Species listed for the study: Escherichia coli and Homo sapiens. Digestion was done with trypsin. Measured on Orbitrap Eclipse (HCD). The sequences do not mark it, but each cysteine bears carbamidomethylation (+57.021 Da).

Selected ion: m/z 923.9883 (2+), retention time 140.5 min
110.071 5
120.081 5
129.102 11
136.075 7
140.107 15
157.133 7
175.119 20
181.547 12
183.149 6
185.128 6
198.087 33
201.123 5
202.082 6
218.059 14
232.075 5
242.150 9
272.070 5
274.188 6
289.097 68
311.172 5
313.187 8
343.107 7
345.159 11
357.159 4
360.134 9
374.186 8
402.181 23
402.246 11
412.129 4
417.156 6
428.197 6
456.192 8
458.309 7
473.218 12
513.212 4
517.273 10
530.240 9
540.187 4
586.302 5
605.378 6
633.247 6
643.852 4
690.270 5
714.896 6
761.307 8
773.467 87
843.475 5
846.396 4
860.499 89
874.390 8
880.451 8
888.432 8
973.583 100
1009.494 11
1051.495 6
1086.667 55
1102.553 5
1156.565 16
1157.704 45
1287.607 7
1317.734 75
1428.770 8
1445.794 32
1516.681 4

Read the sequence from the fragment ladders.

Neutral precursor mass: 1845.962 Da, from m/z 923.9883 at charge 2+.

The y series is read from the C-terminus and starts from water plus a proton (19.018):
y1 175.119: +156.101 = R
y2 274.188: +99.069 = V
y(n) 458.309: +184.121 = maybe A + L/I; order not shown
y(n) 605.378: +147.069 = F
y(n) 773.467: +168.089 = maybe A + P; order not shown
y(n) 860.499: +87.032 = S
y(n) 973.583: +113.084 = L/I
y(n) 1086.667: +113.084 = L/I
y(n) 1157.704: +71.037 = A
y(n) 1317.734: +160.030 = C(+57.02)
y(n) 1445.794: +128.060 = Q
Gap between the last y ion and the whole peptide (MH+): 401.18 = a stretch that the mass alone does not identify

From the N-terminus, the b series, with one proton (1.007) as its origin:
b2 218.059: +217.052 = maybe C(+57.02) + G; order not shown
b3 289.097: +71.038 = A
b4 402.181: +113.084 = L/I
b5 530.240: +128.059 = Q
b6 690.270: +160.030 = C(+57.02)
b7 761.307: +71.037 = A
b8 874.390: +113.083 = L/I

Together the steps give (217.052 Da)ALQCALLS(168.089 Da)F(184.121 Da)VR, with each open stretch written as its mass. I and L are not distinguished.

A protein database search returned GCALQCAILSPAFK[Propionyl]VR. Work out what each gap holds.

217.052 = GC[Carbamidomethyl] (calculated 217.052)
168.089 = PA (calculated 168.090)
184.121 = K[Propionyl] (calculated 184.121)
Calculated mass 1845.959 Da; observed 1845.962 Da.

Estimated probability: 90%
Interpreted peaks: 175.119 is y1; 274.188 is y2; 458.309 is y3; 605.378 is y4; 773.467 is y6; 860.499 is y7; 973.583 is y8; 1086.667 is y9; 1157.704 is y10; 1317.734 is y11; 1445.794 is y12; 218.059 is b2; 289.097 is b3; 402.181 is b4; 530.240 is b5; 690.270 is b6; 761.307 is b7; 874.390 is b8; 843.475 is y7-NH3; 1428.770 is y12-NH3; 513.212 is b5-NH3; 374.186 is a4; 846.396 is a8; 157.133 is int. AL-CO; 185.128 is int. AL; 201.123 is int. LS; 232.075 is int. CA; 242.150 is int. LQ; 313.187 is int. ALQ; 345.159 is int. CAL; 360.134 is int. QCA; 473.218 is int. CALQ; 120.081 is imm(F)